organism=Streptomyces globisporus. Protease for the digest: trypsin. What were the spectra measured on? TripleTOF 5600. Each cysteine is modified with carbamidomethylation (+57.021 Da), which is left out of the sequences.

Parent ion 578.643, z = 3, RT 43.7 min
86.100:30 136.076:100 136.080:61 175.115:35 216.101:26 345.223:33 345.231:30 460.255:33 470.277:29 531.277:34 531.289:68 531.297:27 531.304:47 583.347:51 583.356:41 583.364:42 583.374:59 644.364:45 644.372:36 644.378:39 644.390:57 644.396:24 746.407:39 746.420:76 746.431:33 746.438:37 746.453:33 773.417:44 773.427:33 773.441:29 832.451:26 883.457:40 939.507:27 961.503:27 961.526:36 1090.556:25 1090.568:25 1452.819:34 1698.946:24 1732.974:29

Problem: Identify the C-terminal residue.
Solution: Arginine, written R.

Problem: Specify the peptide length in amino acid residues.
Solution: Its length is 15 residues.

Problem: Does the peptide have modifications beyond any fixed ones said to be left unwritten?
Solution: None.

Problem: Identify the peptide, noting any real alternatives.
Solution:
* RLAELYSQELADAVR (prob. 99%)

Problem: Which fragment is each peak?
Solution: 136.076 [immonium Y], 746.420 [b6], 531.289 [y5], 773.417 [y7], 583.356 [b5], 883.457 [y8-H2O], 644.372 [y6], 345.223 [y3], 460.255 [y4], 470.277 [b4], 961.503 [b8], 1090.556 [b9]

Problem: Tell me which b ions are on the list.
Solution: b4, b5, b6, b8 and b9.